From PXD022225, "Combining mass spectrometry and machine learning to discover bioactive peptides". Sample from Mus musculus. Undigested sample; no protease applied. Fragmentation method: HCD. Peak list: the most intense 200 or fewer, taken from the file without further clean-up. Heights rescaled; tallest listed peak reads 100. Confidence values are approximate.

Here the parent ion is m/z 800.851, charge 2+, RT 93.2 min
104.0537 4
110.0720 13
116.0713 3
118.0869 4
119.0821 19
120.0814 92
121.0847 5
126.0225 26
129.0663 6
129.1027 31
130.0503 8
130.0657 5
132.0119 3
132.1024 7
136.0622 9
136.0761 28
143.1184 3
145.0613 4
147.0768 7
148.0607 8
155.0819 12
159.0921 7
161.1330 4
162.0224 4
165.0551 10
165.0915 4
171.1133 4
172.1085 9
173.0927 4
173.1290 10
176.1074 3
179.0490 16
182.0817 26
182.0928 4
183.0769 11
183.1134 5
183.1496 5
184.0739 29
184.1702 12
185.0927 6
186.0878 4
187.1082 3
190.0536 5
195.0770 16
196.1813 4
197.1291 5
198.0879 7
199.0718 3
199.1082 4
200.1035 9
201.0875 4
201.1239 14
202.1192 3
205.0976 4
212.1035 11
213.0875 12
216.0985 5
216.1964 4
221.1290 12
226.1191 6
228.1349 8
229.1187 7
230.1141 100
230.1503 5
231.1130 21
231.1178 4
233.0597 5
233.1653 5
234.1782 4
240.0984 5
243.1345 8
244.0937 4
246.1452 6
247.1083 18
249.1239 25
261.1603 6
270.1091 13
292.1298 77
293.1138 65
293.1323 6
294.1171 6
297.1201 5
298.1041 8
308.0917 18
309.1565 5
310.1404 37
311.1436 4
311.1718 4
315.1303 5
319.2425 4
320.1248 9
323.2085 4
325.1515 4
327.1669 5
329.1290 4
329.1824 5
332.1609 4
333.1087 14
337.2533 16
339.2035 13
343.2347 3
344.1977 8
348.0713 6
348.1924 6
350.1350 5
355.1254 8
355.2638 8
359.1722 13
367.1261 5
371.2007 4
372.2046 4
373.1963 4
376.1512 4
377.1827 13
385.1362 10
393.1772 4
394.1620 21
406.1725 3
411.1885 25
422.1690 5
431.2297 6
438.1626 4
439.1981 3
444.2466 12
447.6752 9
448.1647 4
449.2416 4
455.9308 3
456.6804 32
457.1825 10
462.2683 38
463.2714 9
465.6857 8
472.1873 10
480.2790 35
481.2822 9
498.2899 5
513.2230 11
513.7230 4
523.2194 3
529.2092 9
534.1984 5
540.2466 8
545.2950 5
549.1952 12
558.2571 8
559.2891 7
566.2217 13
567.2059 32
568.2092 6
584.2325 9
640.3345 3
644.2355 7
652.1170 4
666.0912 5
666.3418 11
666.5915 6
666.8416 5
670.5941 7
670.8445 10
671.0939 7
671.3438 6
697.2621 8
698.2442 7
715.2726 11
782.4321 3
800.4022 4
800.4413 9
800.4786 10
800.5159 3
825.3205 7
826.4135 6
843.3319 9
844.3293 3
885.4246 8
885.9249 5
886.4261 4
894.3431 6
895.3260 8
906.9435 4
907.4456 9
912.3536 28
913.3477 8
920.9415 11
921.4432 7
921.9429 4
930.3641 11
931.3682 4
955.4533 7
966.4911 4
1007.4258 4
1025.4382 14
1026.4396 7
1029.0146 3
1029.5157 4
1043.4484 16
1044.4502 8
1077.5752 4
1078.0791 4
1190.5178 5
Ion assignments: imm(M) 104.0537, imm(F) 120.0814, imm(F) isotope 121.0847, imm(Y) 136.0761, a2 172.1085, y1 182.0817, b2-H2O 182.0928, b2-NH3 183.0769, b2 200.1035, internal ADG 244.0937, internal DGP 270.1091, y2-H2O 292.1298, y2-NH3 293.1138, y2-H2O isotope 293.1323, y2-NH3 isotope 294.1171, b3-H2O 297.1201, b3-NH3 298.1041, y2 310.1404, y2 isotope 311.1436, internal QSL-H2O 311.1718, b3 315.1303, internal QSL 329.1824, internal SLF 348.1924, b4-NH3 355.1254, internal FTQ-H2O 359.1722, internal FTQ 377.1827, internal DGPD 385.1362, y3-H2O 393.1772, y3-NH3 394.1620, y3 411.1885, internal SLFT 449.2416, internal PDMQ 472.1873, y4-H2O 540.2466, y4 558.2571, b6-H2O 566.2217, b6-NH3 567.2059, b6-NH3 isotope 568.2092, b6 584.2325, b7-H2O 697.2621, b7-NH3 698.2442, b7 715.2726, b8-H2O 825.3205, b8 843.3319, b8 isotope 844.3293, b9-H2O 912.3536, b9 930.3641, b9 isotope 931.3682, b10-H2O 1025.4382, b10-H2O isotope 1026.4396, b10 1043.4484, b10 isotope 1044.4502, b11 1190.5178
Ranking: {"QADGPDMQSLFTQY": "confident"}
Formula: C69H101N17O25S | Calculated monoisotopic mass: 1599.6875 Da | Explained intensity: 38% | Bonds covered: 10 of 13 | From protein: Apolipoprotein A-II (Apoa2, P09813) | Position in protein: 24-37 | Taxon: Mus musculus | Precursor neutral mass: 1599.687 Da | Order not shown by the fragments: Q1-A2, G4-D6